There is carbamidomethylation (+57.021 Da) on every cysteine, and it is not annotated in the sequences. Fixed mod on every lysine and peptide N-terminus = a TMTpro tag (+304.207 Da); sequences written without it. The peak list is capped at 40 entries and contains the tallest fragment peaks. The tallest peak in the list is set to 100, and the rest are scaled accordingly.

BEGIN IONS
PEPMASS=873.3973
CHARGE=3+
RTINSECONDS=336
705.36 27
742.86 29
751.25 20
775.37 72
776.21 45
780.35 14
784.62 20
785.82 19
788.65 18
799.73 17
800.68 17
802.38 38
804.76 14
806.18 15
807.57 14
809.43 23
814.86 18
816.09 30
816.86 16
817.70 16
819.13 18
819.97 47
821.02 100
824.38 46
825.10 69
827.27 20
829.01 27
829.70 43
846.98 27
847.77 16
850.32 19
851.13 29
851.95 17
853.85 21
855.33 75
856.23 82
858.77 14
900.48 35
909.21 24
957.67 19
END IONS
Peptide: REDDAESGGRRS[Phospho]EAEEGEVR
How sure: speculative, 20%
Next best: REDDAES[Phospho]GGRRSEAEEGEVR (speculative, 10%)
Precursor neutral mass: 2617.170 Da
Labelled peaks, taking the likeliest candidate:
- 957.67: y17++
- 705.36: b3
- 851.13: b12++ or y16-H3PO4++

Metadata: Sample organism: Mus musculus. Experimental condition: strain: Collaborative Cross strains (mixed in multiplex); material: kidney; treatment: fasted 6 hours; extract: Fe-NTA phosphopeptide enrichment; multiplexed samples: male and female mice of 58 Collaborative Cross strains plus pooled reference. Digested with Lys-C. For these spectra the fragmentation method was CID. Fragment masses are of low resolution, good to about 0.5 m/z.